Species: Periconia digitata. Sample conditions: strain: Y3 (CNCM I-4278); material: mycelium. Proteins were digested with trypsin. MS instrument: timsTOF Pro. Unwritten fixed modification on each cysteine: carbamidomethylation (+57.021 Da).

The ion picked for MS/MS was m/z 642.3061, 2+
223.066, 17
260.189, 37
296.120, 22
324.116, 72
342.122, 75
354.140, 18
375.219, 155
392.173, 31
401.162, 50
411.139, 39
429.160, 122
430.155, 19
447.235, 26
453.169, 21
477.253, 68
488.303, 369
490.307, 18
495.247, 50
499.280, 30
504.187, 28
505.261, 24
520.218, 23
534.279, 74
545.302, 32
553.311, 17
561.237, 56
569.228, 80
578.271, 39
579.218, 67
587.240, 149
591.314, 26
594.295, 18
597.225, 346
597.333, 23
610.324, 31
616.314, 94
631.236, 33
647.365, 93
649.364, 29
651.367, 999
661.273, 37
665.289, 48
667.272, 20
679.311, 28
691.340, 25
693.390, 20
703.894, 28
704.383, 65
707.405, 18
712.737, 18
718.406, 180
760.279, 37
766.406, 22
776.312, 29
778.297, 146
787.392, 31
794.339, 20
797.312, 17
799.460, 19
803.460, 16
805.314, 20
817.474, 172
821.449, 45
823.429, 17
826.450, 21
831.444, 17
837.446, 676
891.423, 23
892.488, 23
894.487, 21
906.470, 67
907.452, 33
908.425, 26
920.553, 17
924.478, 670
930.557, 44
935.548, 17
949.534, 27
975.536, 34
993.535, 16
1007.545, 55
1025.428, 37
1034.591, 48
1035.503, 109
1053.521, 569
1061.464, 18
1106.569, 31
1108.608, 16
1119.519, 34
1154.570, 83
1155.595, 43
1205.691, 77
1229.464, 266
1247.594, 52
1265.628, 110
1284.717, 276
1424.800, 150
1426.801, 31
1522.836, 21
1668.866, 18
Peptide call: ETESWYIDLK
Estimated confidence: high
Other candidates: nothing close
PTMs: none; Formula: C59H86N12O20; Bond coverage: 7 of 9; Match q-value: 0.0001; Measured neutral mass: 1282.598 Da; Order not shown by the fragments: D8-K10
Explained peaks: 375.219 y3, 429.160 b4-H2O, 488.303 y4, 505.261 int YIDL, 651.367 y5, 778.297 b6-H2O, 837.446 y6, 906.470 y7-H2O, 907.452 y7-NH3, 924.478 y7, 1035.503 y8-H2O, 1053.521 y8, 1154.570 y9